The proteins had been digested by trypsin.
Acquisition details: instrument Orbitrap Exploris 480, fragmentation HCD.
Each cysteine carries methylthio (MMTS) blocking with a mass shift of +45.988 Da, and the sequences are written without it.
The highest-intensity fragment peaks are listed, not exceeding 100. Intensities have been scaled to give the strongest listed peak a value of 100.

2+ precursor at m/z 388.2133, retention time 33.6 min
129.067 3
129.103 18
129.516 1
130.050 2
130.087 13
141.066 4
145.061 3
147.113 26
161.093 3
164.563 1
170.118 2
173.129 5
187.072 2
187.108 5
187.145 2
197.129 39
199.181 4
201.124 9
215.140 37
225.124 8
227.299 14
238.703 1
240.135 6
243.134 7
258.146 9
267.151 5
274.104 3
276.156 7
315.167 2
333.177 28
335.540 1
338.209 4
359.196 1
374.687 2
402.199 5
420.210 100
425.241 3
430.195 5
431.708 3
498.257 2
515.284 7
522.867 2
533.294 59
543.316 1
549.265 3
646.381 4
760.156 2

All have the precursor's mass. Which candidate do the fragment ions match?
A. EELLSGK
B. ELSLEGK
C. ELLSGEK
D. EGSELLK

C, peptide ELLSGEK.

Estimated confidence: 95%
Labelled peaks: 129.103 -> y1-H2O, 130.087 -> y1-NH3, 145.061 -> SG internal, 147.113 -> y1, 173.129 -> LS-CO internal, 187.072 -> GE internal, 201.124 -> LS internal, 215.140 -> a2, 225.124 -> b2-H2O, 243.134 -> b2, 258.146 -> y2-H2O, 267.151 -> y5^2, 274.104 -> SGE internal, 276.156 -> y2, 315.167 -> y3-H2O, 333.177 -> y3, 338.209 -> b3-H2O, 402.199 -> y4-H2O, 420.210 -> y4, 425.241 -> b4-H2O, 515.284 -> y5-H2O, 533.294 -> y5, 646.381 -> y6